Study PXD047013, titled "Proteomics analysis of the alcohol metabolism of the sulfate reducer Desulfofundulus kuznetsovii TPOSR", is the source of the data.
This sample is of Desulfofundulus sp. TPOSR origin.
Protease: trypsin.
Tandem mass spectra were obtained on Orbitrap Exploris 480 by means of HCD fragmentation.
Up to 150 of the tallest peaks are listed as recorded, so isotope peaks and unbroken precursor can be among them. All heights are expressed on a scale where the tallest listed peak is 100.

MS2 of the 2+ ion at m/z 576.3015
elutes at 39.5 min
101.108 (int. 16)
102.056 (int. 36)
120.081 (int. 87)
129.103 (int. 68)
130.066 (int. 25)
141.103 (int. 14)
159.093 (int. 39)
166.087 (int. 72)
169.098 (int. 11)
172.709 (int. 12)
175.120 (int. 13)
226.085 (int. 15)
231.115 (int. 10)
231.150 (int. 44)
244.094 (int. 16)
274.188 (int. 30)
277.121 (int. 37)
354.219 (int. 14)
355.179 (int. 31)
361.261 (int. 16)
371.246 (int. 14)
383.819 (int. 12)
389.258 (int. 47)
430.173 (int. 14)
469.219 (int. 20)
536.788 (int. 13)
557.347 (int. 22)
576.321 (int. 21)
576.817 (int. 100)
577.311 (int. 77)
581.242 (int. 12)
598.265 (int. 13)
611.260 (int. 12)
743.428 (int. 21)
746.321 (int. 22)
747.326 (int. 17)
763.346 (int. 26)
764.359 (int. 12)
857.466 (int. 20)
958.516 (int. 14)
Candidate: KIFPAWNEF [99%]
PTMs: none | Elemental formula: C58H78N12O13 | Mass error: +6.3 ppm | Share of listed intensity explained: 56% | Bonds covered: 5 of 8 | Termini: one end was not made by the enzyme
Annotation:
mz,ion
120.081,imm. F
166.087,y(1)
389.258,b(3)
159.093,imm. W
277.121,y(2)-H2O
102.056,imm. E
355.179,int PAW
763.346,y(6)
557.347,b(5)
746.321,y(6)-NH3
743.428,b(6)
857.466,b(7)
469.219,int PAWN
747.326,y(6)-NH3 isotope
361.261,a(3)
244.094,int NE
101.108,a(1)
226.085,int NE-H2O
141.103,int PA-CO
371.246,b(3)-H2O
430.173,int WNE
598.265,int PAWNE
169.098,int PA